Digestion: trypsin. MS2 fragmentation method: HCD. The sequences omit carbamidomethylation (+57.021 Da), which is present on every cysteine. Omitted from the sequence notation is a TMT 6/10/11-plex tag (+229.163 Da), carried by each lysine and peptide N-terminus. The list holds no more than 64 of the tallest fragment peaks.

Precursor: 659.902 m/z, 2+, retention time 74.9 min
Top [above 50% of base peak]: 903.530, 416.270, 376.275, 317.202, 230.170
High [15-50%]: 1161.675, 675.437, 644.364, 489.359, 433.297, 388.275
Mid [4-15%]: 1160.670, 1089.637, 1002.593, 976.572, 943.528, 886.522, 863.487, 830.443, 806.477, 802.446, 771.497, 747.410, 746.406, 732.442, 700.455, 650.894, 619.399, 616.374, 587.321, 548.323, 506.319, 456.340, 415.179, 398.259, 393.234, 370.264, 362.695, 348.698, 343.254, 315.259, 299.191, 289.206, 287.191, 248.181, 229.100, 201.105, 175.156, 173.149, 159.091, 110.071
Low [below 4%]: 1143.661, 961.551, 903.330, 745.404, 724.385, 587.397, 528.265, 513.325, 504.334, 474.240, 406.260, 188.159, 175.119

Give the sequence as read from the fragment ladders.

The precursor's neutral mass is 1317.789 Da, given m/z 659.902 and charge 2+.

y series read C-terminus first; origin at water plus a proton (19.018):
y1 376.275: +357.257 = K(+229.16)
y2 489.359: +113.084 = L/I
y3 675.437: +186.078 = W
y4 806.477: +131.040 = M
y5 903.530: +97.053 = P
y6 1002.593: +99.063 = V
Remaining mass between the last y ion and MH+: 316.20 = S with the terminal +229.16

The b series goes from the N-terminus, and its starting value is a proton (1.007):
b1 317.202: +316.195 = S with the terminal +229.16
b2 416.270: +99.068 = V
b3 513.325: +97.055 = P
b4 644.364: +131.039 = M
b5 830.443: +186.079 = W
b6 943.528: +113.085 = L/I
Subtracting water and the last b ion from MH+: 357.26 = K(+229.16)

Match = SVPMWIK, mass (calc.) = 1317.788 Da. These steps cannot tell L from I.

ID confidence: almost certain, 99%
Peak identities:
ion	m/z
Imm-W	159.09
int PM-CO	201.11
int PM	229.10
whole tag	230.17
a1	289.21
b1	317.20
y1	376.28
a2	388.28
b2-H2O	398.26
int PMW	415.18
b2	416.27
y2	489.36
b3	513.33
int PMWI	528.27
b4	644.36
precursor-H2O^2	650.89
y3	675.44
a5	802.45
y4	806.48
b5	830.44
y5	903.53
b6	943.53
y6	1002.59